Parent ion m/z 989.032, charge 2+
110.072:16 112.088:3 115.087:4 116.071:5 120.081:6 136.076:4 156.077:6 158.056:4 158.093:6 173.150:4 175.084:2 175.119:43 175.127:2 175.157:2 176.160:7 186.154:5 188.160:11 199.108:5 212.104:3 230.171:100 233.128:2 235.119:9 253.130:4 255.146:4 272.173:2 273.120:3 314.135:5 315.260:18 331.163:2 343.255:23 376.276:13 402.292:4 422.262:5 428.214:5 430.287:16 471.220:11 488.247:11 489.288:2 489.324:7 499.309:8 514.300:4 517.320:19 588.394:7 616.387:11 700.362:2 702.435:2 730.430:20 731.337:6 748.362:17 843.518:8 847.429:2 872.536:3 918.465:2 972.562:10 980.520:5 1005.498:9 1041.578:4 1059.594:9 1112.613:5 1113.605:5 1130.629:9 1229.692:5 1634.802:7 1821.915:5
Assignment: [TMT6plex]-LSSVNLESAVPYPTDR
Confidence: 99%
Chemical formula: C84[13C]4H142N21[15N]O29
Theoretical neutral mass: 1976.0418 Da
Residues the ladder does not order: P11-Y12, P13-D15
Peaks accounted for: 175.12 -> y(1), 488.25 -> y(4), 748.36 -> y(6), 847.43 -> y(7), 918.47 -> y(8), 1005.50 -> y(9), 1634.80 -> y(15), 343.26 -> b(1), 430.29 -> b(2), 517.32 -> b(3), 616.39 -> b(4), 730.43 -> b(5), 843.52 -> b(6), 972.56 -> b(7), 1059.59 -> b(8), 1130.63 -> b(9), 1229.69 -> b(10), 158.09 -> y(1)-NH3, 273.12 -> y(2)-NH3, 471.22 -> y(4)-NH3, 731.34 -> y(6)-NH3, 499.31 -> b(3)-H2O, 1041.58 -> b(8)-H2O, 1112.61 -> b(9)-H2O, 1113.61 -> b(9)-NH3, 315.26 -> a(1), 402.29 -> a(2), 489.32 -> a(3), 588.39 -> a(4), 702.44 -> a(5), 980.52 -> precursor-NH3 2+, 199.11 -> int(PT), 314.14 -> int(PTD), 112.09 -> imm. R-NH3, 136.08 -> imm. Y, 230.17 -> cleaved tag

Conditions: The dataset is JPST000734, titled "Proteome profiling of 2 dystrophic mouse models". Species: Mus musculus. The sample: strain: C57BL/6 background; material: tibialis anterior muscle; health: mixed: healthy and Duchenne muscular dystrophy models; time: 80 weeks of age; multiplexed genotypes: wild type, mdx, mdx52 (3 mice each); fraction: IEF fraction 41. Digestion enzyme: trypsin. Acquired on Q Exactive with HCD.